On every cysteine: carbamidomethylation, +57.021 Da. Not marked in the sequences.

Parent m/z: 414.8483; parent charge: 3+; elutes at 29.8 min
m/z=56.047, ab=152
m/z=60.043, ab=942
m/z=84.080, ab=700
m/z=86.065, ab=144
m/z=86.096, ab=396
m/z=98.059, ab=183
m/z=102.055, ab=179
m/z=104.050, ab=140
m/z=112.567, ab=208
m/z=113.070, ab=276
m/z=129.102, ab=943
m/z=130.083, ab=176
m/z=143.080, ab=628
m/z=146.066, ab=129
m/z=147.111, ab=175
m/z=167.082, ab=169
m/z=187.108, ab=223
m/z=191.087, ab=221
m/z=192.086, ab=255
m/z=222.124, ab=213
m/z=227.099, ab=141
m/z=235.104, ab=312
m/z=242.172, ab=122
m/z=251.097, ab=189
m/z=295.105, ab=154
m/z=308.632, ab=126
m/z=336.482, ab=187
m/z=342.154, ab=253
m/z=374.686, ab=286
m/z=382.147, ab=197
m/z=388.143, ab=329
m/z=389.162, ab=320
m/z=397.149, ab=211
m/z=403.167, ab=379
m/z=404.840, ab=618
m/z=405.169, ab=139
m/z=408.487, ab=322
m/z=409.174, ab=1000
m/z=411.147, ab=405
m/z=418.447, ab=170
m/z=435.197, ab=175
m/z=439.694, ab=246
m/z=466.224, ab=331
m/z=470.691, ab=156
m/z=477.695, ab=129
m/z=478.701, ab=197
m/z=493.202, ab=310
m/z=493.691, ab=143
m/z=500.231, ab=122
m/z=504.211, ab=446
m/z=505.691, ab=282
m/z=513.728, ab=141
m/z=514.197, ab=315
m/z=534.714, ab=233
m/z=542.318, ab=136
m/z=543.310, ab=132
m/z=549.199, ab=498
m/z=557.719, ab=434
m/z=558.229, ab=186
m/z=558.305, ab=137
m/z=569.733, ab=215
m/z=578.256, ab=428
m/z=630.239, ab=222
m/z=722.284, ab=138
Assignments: no ion series assigned
First choice: no reliable match
Precursor neutral mass: 1241.523 Da

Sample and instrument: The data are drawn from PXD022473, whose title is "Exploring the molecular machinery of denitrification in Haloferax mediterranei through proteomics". The sample was taken from Haloferax mediterranei ATCC 33500. Experimental condition: strain: R-4 (ATCC 33500); material: membrane fraction (detergent micelles); genotype: wild type; treatment: anaerobic with 50 mM nitrate (denitrifying); time: 6 days anaerobic incubation; medium: 20% salt water with 0.5% yeast extract; extract: Triton X-100 solubilised membrane proteins; method: reversed-phase peptide LC, positive ESI QTOF, Auto MS/MS. Digested with trypsin. The fragmentation method was CID.